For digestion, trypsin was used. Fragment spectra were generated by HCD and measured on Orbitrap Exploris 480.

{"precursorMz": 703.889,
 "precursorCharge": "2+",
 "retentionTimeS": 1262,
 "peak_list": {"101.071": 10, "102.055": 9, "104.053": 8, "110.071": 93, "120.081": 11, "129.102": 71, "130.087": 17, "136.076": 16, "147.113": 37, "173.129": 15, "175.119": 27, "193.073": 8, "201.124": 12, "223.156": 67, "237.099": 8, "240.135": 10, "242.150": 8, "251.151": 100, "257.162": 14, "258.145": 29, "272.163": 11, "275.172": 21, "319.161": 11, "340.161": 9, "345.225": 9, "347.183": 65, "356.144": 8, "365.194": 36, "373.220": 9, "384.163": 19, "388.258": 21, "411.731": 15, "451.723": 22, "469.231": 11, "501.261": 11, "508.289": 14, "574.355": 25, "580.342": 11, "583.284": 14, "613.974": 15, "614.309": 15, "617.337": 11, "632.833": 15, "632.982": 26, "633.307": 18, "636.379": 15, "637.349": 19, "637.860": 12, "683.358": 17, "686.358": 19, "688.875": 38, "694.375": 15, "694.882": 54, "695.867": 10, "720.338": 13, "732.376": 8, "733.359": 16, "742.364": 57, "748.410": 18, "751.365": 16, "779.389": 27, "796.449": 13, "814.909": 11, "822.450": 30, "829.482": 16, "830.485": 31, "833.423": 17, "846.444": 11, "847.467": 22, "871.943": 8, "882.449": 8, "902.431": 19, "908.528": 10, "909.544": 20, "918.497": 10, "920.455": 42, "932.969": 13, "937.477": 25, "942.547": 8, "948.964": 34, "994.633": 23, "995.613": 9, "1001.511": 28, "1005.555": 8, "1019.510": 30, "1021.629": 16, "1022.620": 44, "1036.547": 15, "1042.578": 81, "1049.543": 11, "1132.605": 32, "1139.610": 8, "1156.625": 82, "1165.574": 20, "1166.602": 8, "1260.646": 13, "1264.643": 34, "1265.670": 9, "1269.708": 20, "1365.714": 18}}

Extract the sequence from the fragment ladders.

Precursor: m/z 703.889; charge: 2+; neutral mass: 1405.763 Da.

Reading the y ions from the C-terminus, with water plus a proton (19.018) as the start:
y1 147.113: +128.095 = K
y2 275.172: +128.059 = Q
y3 388.258: +113.086 = L/I
y 574.355: +186.097 = a gap that fits W, or S + V (order open)
y 1042.578: +468.223 = an open gap
y 1156.625: +114.047 = N
y 1269.708: +113.083 = L/I
MH+ - last y ion: 137.06 = H

Stepping through the b ions from the N-terminus, beginning from a proton (1.007):
b2 251.151: +250.144 = a gap that fits H + L/I (order open)
b3 365.194: +114.043 = N
b 720.338: +355.144 = an open gap
b 833.423: +113.085 = L/I
b 920.455: +87.032 = S
b 1019.510: +99.055 = V
b 1132.605: +113.095 = L/I
b 1260.646: +128.041 = Q
Mass difference, last b ion to MH+ minus H2O: 128.11 = K

Sequence with mass gaps: HLN<355.144>LSVLQK. Leu and Ile weigh the same, so both are written L.

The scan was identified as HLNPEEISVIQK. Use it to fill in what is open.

355.144 Da is PEE, whose residues add up to 355.138.
Calculated mass 1405.757 Da; observed 1405.763 Da.

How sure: high, 99%
Explained peaks: b2 at 251.15 | immonium H at 110.07 | y10 at 1156.63 | y9 at 1042.58 | y1-18 at 129.10 | a2 at 223.16 | b3-18 at 347.18 | p-18^2 at 694.88 | b8 at 920.46 | y1 at 147.11 | b3 at 365.19 | b10 at 1132.61 | b9 at 1019.51 | y2-17 at 258.15 | b9-18 at 1001.51 | y5 at 574.36 | b8-18^2 at 451.72 | y3 at 388.26 | y2 at 275.17 | y11 at 1269.71 | b8-18 at 902.43 | y1-17 at 130.09 | b7 at 833.42 | internal-IS-28 at 173.13 | y2-18 at 257.16 | b6 at 720.34 | b11 at 1260.65 | internal-IS at 201.12 | internal-PEEI at 469.23 | b9-18^2 at 501.26 | immonium Q at 101.07 | immonium E at 102.06 | y10-17 at 1139.61 | internal-IQ at 242.15 | internal-PEE at 356.14